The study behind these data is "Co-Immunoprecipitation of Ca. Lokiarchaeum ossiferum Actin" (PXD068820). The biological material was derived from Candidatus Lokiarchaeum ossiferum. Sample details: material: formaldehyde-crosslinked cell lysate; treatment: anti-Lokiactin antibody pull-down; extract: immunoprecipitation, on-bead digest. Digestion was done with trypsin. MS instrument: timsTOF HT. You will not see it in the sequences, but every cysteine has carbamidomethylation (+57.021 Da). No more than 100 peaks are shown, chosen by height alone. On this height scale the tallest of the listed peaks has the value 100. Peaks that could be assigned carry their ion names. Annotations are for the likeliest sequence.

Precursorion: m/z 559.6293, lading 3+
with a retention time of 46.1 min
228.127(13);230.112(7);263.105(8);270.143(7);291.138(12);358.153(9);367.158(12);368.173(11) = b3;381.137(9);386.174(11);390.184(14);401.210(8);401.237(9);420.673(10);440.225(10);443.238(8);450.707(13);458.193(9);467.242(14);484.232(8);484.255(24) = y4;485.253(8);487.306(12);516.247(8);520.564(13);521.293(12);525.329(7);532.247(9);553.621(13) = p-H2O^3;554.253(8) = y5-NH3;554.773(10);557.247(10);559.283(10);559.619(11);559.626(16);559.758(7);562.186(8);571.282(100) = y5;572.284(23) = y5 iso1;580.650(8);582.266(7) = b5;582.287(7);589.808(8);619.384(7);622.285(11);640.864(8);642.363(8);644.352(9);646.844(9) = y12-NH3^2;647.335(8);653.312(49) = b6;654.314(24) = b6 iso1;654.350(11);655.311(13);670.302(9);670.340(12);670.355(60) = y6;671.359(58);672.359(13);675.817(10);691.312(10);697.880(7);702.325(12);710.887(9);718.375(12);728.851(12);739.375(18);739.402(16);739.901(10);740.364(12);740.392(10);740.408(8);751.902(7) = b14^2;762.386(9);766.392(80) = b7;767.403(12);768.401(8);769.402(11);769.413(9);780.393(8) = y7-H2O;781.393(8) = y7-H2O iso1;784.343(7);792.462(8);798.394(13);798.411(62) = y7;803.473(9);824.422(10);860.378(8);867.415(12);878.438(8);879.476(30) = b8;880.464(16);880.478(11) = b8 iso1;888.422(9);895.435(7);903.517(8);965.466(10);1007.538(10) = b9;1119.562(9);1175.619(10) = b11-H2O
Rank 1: MHVDVALIQVSPPDR [near certain]
Molecular formula: C73H121N21O22S
Calculated mass: 1675.8716 Da
Mass error: -3.3 ppm
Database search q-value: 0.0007
Precursor neutral mass: 1675.866 Da
Residues the ladder does not order: M1-V3, D4-V5, P12-D14